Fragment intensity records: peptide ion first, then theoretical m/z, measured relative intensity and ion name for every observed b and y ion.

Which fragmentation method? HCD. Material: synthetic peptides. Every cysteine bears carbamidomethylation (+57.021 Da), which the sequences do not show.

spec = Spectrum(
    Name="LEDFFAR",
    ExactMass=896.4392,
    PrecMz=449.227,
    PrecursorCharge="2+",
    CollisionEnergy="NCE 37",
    msms=[(175.119, 54, "y1"), (243.134, 17, "b2"), (246.156, 18, "y2"), (358.161, 5, "b3"), (393.224, 24, "y3"), (540.293, 100, "y4"), (655.320, 97, "y5"), (784.362, 53, "y6")]
)

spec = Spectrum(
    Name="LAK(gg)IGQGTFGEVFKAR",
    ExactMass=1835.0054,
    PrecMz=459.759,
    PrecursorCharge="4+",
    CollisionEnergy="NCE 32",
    msms=[(175.119, 13, "y1"), (185.128, 24, "b2"), (214.137, 4, "b3²⁺"), (246.156, 15, "y2"), (261.163, 7, "y4²⁺"), (310.698, 17, "y5²⁺"), (374.251, 25, "y3"), (375.219, 4, "y6²⁺"), (403.730, 54, "y7²⁺"), (427.266, 44, "b3"), (477.264, 84, "y8²⁺"), (521.319, 76, "y4"), (527.788, 19, "y9²⁺"), (540.350, 17, "b4"), (551.302, 7, "y14³⁺"), (556.298, 54, "y10²⁺"), (597.372, 6, "b5"), (620.388, 52, "y5"), (648.838, 29, "y12²⁺"), (705.380, 17, "y13²⁺"), (749.430, 19, "y6"), (806.452, 100, "y7"), (953.520, 40, "y8"), (1054.568, 6, "y9"), (1111.589, 12, "y10")]
)

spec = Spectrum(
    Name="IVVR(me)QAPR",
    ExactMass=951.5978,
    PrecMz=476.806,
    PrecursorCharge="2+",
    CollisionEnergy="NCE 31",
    msms=[(175.119, 43, "y1"), (213.160, 100, "b2"), (272.172, 18, "y2"), (312.228, 6, "b3"), (343.209, 16, "y3"), (370.730, 20, "y6²⁺"), (420.264, 19, "y7²⁺"), (471.267, 58, "y4"), (482.345, 5, "b4"), (681.441, 52, "b6"), (740.453, 4, "y6"), (778.493, 10, "b7")]
)

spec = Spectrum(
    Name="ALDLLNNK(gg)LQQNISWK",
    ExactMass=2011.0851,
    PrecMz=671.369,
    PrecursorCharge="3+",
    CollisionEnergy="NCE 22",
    msms=[(147.113, 5, "y1"), (185.128, 27, "b2"), (300.155, 41, "b3"), (333.192, 3, "y2"), (413.239, 18, "b4"), (420.224, 9, "y3"), (452.238, 2, "y7²⁺"), (498.777, 7, "b8²⁺"), (508.780, 2, "y8²⁺"), (526.324, 8, "b5"), (533.308, 3, "y4"), (555.319, 4, "b9²⁺"), (619.349, 3, "b10²⁺"), (647.351, 9, "y5"), (683.378, 2, "b11²⁺"), (686.870, 10, "y10²⁺"), (743.892, 33, "y11²⁺"), (754.409, 5, "b7"), (775.410, 19, "y6"), (796.941, 3, "b13²⁺"), (800.434, 54, "y12²⁺"), (840.457, 3, "b14²⁺"), (903.468, 18, "y7"), (914.489, 100, "y14²⁺"), (996.547, 5, "b8"), (1016.552, 7, "y8")]
)

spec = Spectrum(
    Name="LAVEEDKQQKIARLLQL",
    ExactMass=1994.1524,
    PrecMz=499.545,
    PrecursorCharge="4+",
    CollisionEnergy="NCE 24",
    msms=[(132.102, 15, "y1"), (185.128, 31, "b2"), (260.160, 2, "y2"), (284.197, 2, "b3"), (413.239, 2, "b4"), (485.300, 4, "y12³⁺"), (528.314, 1, "y13³⁺"), (541.646, 2, "b14³⁺"), (571.328, 12, "y14³⁺"), (579.340, 8, "b15³⁺"), (604.351, 100, "y15³⁺"), (622.027, 45, "b16³⁺"), (628.030, 87, "y16³⁺"), (669.933, 2, "y11²⁺"), (713.467, 4, "y6"), (727.446, 3, "y12²⁺"), (791.967, 7, "y13²⁺"), (811.965, 1, "b14²⁺"), (826.551, 3, "y7"), (856.489, 8, "y14²⁺")]
)

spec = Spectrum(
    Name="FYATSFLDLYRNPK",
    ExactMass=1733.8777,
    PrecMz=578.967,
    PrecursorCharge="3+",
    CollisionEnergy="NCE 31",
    msms=[(147.113, 4, "y1"), (244.166, 10, "y2"), (311.139, 16, "b2"), (358.208, 3, "y3"), (382.176, 2, "b3"), (395.732, 2, "y6²⁺"), (453.246, 1, "y7²⁺"), (509.788, 4, "y8²⁺"), (514.310, 3, "y4"), (583.322, 8, "y9²⁺"), (626.838, 16, "y10²⁺"), (677.373, 34, "y5"), (712.880, 100, "y12²⁺"), (790.457, 9, "y6"), (794.412, 23, "y13²⁺"), (905.484, 13, "y7"), (1018.568, 6, "y8"), (1165.636, 2, "y9"), (1252.668, 4, "y10"), (1353.716, 1, "y11")]
)

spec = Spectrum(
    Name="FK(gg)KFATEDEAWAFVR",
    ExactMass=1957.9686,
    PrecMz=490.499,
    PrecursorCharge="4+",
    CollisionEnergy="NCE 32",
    msms=[(175.119, 21, "y1"), (211.132, 3, "y3²⁺"), (246.650, 2, "y4²⁺"), (274.187, 21, "y2"), (333.192, 1, "b4²⁺"), (339.690, 3, "y5²⁺"), (390.214, 6, "b2"), (419.235, 2, "b6²⁺"), (421.256, 70, "y3"), (483.756, 3, "b7²⁺"), (492.293, 100, "y4"), (518.309, 3, "b3"), (541.269, 25, "b8²⁺"), (605.791, 14, "b9²⁺"), (641.309, 10, "b10²⁺"), (665.377, 3, "b4"), (678.372, 24, "y5"), (734.349, 2, "b11²⁺"), (736.414, 6, "b5"), (749.409, 2, "y6"), (837.462, 4, "b6"), (966.504, 4, "b7"), (1081.531, 2, "b8"), (1281.611, 4, "b10")]
)

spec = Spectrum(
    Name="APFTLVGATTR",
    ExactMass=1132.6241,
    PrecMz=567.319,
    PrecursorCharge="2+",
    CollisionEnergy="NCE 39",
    msms=[(169.097, 48, "b2"), (175.119, 17, "y1"), (276.167, 5, "y2"), (316.166, 11, "b3"), (377.214, 5, "y3"), (417.213, 11, "b4"), (448.251, 8, "y4"), (505.273, 92, "y5"), (530.297, 5, "b5"), (531.801, 3, "y10²⁺"), (604.341, 100, "y6"), (717.425, 59, "y7"), (818.473, 95, "y8"), (965.541, 68, "y9"), (1062.594, 5, "y10")]
)

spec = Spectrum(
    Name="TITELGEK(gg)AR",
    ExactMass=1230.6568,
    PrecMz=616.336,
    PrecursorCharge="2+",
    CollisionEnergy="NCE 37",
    msms=[(175.119, 17, "y1"), (215.139, 38, "b2"), (246.156, 5, "y2"), (316.187, 7, "b3"), (445.229, 4, "b4"), (488.294, 13, "y3"), (617.337, 12, "y4"), (674.358, 87, "y5"), (787.442, 59, "y6"), (916.485, 26, "y7"), (1017.532, 100, "y8")]
)